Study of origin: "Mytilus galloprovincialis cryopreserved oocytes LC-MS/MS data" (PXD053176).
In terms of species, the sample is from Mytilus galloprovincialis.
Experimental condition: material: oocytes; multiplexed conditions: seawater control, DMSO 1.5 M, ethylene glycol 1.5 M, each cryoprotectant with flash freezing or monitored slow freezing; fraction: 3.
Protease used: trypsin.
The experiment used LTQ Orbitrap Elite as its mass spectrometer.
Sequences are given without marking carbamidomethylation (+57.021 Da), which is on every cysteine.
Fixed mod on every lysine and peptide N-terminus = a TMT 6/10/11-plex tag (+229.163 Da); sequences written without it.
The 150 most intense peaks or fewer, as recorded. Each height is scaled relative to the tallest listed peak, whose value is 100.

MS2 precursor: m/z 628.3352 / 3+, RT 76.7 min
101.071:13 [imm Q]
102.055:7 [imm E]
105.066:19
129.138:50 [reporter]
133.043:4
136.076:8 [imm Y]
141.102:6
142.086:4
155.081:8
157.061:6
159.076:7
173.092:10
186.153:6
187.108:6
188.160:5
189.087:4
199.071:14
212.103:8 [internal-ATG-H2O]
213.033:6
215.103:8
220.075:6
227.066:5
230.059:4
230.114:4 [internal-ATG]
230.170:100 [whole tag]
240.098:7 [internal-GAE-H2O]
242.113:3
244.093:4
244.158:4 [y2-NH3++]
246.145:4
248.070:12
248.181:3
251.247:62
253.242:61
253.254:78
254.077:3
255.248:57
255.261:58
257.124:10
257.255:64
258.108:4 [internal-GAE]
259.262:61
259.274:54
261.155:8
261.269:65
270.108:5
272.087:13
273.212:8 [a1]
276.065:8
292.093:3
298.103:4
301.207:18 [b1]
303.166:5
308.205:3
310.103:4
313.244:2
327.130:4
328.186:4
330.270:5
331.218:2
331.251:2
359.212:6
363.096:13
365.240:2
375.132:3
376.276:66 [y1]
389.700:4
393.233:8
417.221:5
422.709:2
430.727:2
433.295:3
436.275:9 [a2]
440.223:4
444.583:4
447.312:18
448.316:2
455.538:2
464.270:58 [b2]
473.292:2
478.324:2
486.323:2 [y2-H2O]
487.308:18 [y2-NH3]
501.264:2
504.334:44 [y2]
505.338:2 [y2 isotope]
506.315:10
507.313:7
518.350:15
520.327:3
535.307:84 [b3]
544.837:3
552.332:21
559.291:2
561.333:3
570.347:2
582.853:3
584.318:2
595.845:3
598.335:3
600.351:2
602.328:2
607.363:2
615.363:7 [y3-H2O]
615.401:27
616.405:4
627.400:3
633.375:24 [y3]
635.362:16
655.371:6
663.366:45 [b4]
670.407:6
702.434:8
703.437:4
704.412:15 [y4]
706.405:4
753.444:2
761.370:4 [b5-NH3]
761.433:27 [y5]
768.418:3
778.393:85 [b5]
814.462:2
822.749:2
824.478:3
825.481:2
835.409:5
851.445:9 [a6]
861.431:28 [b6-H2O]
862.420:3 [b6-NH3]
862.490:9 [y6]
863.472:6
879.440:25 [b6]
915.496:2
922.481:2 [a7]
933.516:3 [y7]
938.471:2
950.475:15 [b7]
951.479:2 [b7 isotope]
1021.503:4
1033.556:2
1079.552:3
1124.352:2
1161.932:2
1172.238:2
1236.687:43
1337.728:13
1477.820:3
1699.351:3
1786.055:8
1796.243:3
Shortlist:
* AYAQDTAATGAEQK, secure
Molecular formula: C75[13C]8H133N19[15N]2O28
Precursor mass error: -0.0 ppm
Explained intensity: 41%
Bond coverage: 13 of 13
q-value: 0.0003
Order not fixed by the main ion series: none